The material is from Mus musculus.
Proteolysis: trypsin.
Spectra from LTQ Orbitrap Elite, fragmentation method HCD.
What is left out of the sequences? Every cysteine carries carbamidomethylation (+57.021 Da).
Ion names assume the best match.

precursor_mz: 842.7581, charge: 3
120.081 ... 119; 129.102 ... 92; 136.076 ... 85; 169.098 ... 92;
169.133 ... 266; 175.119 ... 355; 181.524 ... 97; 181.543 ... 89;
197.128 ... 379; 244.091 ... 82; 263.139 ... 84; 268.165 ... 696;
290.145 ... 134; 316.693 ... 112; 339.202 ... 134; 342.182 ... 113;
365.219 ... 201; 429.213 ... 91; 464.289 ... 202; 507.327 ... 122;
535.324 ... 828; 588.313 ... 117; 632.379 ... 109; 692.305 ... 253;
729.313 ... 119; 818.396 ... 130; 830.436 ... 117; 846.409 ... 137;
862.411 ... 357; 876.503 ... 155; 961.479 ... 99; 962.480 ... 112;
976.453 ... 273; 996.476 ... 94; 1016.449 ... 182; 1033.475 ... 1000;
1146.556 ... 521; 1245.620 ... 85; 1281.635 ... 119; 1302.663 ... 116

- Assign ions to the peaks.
  1033.475 y9 | 535.324 b6 | 268.165 b3 | 1146.556 y10 | 197.128 b2 | 862.411 y7 | 175.119 y1 | 976.453 y8 | 169.133 a2 | 692.305 y5 | 464.289 b5 | 365.219 b4 | 1016.449 y9-NH3 | 876.503 b9 | 290.145 y2 | 339.202 int APVA | 507.327 a6 | 1281.635 b14 | 120.081 imm. F | 1302.663 y12 | 342.182 int PPF | 632.379 b7 | 996.476 y19^2 | 169.098 int AP | 429.213 int PPFS | 1245.620 y11

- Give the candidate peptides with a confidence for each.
  * PVAPVAPPFSSSSGVLGNGLCELDR (99%)

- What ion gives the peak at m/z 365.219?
  The ion at m/z 365.219 is b4, corresponding to the first 4 residues (PVAP), charge 1+.

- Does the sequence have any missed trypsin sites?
  None.